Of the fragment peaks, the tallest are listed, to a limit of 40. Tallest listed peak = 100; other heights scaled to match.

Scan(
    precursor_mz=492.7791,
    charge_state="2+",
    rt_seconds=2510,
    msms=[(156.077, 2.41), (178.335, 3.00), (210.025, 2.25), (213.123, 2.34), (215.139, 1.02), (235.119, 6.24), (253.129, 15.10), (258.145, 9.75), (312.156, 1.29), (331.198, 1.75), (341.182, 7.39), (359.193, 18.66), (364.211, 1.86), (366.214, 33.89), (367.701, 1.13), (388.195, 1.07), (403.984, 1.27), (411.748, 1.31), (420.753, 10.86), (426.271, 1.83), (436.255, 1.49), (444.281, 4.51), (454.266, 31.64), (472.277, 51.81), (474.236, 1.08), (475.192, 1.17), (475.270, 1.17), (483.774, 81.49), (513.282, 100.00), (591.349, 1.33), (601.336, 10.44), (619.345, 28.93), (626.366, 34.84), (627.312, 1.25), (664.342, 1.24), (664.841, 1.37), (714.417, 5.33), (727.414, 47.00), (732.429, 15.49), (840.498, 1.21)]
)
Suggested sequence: SGLTLFLPH
Reliability: 0.99
Modifications: none
Calculated mass: 983.5440 Da
Intensity explained: 96%
Bond coverage: 7 of 8
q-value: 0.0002
Ion assignments: 156.077 y1 | 215.139 LT internal | 235.119 y2-H2O | 253.129 y2 | 258.145 b3 | 331.198 a4 | 341.182 b4-H2O | 359.193 b4 | 364.211 y6^2 | 366.214 y3 | 411.748 y7-H2O^2 | 420.753 y7^2 | 444.281 a5 | 454.266 b5-H2O | 472.277 b5 | 483.774 precursor-H2O^2 | 513.282 y4 | 591.349 a6 | 601.336 b6-H2O | 619.345 b6 | 626.366 y5 | 714.417 b7-H2O | 727.414 y6 | 732.429 b7 | 840.498 y7

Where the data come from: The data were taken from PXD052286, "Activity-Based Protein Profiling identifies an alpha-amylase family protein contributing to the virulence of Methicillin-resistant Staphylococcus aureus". Organism(s): Staphylococcus aureus. Sample details: strain: USA300 JE2; material: cells; medium: tryptic soy agar with 100 mM MgCl2; time: 24 h growth; extract: streptavidin enrichment of probe-labelled proteins. Digestion: trypsin. Acquired on LTQ Orbitrap with CID.